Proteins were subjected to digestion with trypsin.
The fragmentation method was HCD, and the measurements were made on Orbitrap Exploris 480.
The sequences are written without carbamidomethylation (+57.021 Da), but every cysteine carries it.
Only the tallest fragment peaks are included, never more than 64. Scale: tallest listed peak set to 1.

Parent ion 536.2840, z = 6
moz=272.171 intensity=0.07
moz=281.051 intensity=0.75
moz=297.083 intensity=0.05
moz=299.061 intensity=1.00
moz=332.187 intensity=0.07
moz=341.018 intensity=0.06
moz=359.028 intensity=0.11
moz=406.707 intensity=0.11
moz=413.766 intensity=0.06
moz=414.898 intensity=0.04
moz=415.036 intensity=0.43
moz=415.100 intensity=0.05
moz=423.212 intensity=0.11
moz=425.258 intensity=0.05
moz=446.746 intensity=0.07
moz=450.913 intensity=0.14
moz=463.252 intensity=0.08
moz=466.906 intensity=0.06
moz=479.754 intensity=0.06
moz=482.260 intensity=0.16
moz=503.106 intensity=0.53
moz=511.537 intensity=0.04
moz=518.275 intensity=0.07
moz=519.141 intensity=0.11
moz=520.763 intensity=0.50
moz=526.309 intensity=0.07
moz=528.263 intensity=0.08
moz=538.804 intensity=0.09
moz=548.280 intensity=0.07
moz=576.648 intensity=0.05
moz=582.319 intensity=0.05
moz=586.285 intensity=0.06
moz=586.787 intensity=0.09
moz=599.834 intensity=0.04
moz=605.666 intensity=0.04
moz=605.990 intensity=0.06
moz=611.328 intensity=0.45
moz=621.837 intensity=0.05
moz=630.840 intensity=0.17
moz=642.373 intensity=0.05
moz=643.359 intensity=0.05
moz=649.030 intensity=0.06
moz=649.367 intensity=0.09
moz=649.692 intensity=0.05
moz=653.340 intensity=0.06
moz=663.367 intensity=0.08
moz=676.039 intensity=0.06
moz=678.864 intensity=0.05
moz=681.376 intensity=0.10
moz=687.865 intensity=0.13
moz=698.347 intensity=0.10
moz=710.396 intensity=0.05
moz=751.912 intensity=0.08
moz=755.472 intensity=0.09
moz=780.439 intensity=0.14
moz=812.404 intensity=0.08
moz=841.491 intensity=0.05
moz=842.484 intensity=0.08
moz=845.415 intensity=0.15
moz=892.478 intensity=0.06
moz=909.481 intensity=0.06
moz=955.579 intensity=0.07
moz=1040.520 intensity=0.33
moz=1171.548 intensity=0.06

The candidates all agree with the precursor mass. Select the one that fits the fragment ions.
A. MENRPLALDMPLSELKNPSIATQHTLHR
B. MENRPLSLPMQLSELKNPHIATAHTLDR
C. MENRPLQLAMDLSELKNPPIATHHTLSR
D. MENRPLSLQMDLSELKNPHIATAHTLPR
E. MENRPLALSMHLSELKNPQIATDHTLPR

A (MENRPLALDMPLSELKNPSIATQHTLHR). Match counts for b and y ions: 22 for A, 0 for B, 0 for C, 1 for D and 4 for E.

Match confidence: confident
Assigned peaks:
332.187 → y5^2+
406.707 → b7^2+
425.258 → y3
446.746 → y7^2+
463.252 → b8^2+
482.260 → y8^2+
520.763 → b9^2+
526.309 → y4
538.804 → y9^2+
582.319 → y10^2+
586.285 → b10^2+
611.328 → y16^3+
621.837 → y11-H2O^2+
630.840 → y11^2+
649.030 → y17^3+
649.367 → y17^3+ M+1
663.367 → y5
678.864 → y12-H2O^2+
681.376 → y18^3+
687.865 → y12^2+
751.912 → y13^2+
812.404 → b7
892.478 → y7
1040.520 → b9
1171.548 → b10